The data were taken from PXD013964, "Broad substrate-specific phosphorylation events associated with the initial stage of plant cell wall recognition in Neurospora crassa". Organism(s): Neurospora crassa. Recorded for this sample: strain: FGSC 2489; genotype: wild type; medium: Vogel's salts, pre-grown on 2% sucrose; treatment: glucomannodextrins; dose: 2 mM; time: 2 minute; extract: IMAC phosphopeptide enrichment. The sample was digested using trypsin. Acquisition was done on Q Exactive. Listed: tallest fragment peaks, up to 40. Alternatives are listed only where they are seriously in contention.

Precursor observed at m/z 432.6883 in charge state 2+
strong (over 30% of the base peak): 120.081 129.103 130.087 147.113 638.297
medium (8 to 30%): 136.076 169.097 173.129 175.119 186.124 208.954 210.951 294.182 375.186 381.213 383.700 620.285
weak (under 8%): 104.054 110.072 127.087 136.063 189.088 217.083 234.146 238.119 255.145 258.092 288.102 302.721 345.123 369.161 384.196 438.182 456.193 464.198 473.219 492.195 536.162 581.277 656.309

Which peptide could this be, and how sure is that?
KGS[+79.9663]MSFK - 0.98

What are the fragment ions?
104.054 (imm. M), 120.081 (imm. F), 129.103 (y1-H2O), 130.087 (y1-NH3), 147.113 (y1), 169.097 (b2-NH3), 186.124 (b2), 255.145 (b3-H3PO4), 294.182 (y2), 381.213 (y3), 383.700 (prec-H3PO4 2+), 473.219 (b5-H3PO4), 581.277 (y5-H3PO4), 620.285 (b6-H3PO4), 638.297 (y6-H3PO4)

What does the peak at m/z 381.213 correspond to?
At m/z 381.213: y3, corresponding to the last 3 residues (SFK), charge 1+.

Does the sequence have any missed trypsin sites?
Yes; the enzyme missed 1, after K1.

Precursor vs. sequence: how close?
Expected m/z 432.6879; deviation +0.9 ppm.

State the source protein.
DJ-1/PfpI domain-containing protein (NCU08330, Q7SA59), residues 215 to 221.